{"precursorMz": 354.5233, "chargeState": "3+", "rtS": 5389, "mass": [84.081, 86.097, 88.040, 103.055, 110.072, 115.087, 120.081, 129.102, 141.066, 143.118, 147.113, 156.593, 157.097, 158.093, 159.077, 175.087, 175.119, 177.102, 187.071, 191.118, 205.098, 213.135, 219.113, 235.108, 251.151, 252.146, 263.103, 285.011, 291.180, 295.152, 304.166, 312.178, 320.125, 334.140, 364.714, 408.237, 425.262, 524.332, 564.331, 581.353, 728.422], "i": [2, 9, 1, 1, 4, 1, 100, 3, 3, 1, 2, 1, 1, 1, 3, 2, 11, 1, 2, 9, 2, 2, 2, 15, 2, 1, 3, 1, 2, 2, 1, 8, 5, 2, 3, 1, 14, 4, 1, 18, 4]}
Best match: FADFGVLHR
Conf.: 99%
Other contenders: none close
Elemental formula: C50H72N14O12
Intensity explained: 94%
Cleavages seen: 7 of 8
Order taken from the database: F1-A2
Ion assignments: 120.081 is imm F; 581.353 is y5; 235.108 is int DF-CO; 425.262 is y3; 175.119 is y1; 191.118 is a2; 86.097 is imm L/I; 312.178 is y2; 320.125 is int DFG; 524.332 is y4; 728.422 is y6; 110.072 is imm H; 263.103 is int DF; 159.077 is int AD-CO; 129.102 is int GV-CO; 364.714 is y6 2+; 187.071 is int AD; 205.098 is int FG; 291.180 is y5 2+; 295.152 is y2-NH3; 219.113 is b2; 251.151 is int LH; 213.135 is y3 2+; 334.140 is b3; 156.593 is y2 2+; 564.331 is y5-NH3; 408.237 is y3-NH3; 158.093 is y1-NH3; 88.040 is imm D; 177.102 is int FG-CO; 304.166 is int FGV; 157.097 is int GV

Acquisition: The study's record names Caenorhabditis elegans and Homo sapiens. Cleaved with trypsin. Instrument: Q Exactive HF (fragmentation by HCD).